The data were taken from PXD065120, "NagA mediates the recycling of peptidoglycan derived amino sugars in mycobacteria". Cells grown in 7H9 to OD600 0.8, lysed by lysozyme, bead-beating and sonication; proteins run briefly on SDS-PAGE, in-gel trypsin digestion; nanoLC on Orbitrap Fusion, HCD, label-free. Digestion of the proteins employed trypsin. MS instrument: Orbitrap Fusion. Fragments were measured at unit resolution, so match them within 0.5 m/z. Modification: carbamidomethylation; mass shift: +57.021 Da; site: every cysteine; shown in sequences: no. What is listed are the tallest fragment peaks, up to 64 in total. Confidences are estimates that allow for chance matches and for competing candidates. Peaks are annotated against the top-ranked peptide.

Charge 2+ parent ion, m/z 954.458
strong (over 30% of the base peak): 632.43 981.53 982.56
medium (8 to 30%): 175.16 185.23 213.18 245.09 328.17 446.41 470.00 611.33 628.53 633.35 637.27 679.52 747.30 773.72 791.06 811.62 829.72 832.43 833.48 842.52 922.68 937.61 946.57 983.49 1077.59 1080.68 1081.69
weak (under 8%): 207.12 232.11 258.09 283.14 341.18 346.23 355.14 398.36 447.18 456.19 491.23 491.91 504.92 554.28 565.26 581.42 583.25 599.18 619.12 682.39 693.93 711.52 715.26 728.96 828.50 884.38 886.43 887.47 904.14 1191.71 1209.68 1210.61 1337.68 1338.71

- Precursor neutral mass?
  M = (m/z − 1.00728) × 2 = 1906.901 Da.

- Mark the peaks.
  175.16 is y1, 185.23 is a2, 213.18 is b2, 232.11 is y2, 328.17 is b3, 446.41 is y4, 491.23 is y9^2, 554.28 is b5-NH3, 611.33 is b6-NH3, 628.53 is b6, 632.43 is y6, 633.35 is y6 M+1, 682.39 is b7-NH3, 747.30 is y7, 791.06 is y15^2, 828.50 is b8, 884.38 is y8, 981.53 is y9, 982.56 is y9 M+1, 1080.68 is y10, 1191.71 is y11-H2O, 1209.68 is y11, 1337.68 is y13

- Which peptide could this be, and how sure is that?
  1) LVDENGAEVPHDGETIGR | 99%

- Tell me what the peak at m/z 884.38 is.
  m/z 884.38 represents y8, namely the last 8 residues (HDGETIGR), charge 1+.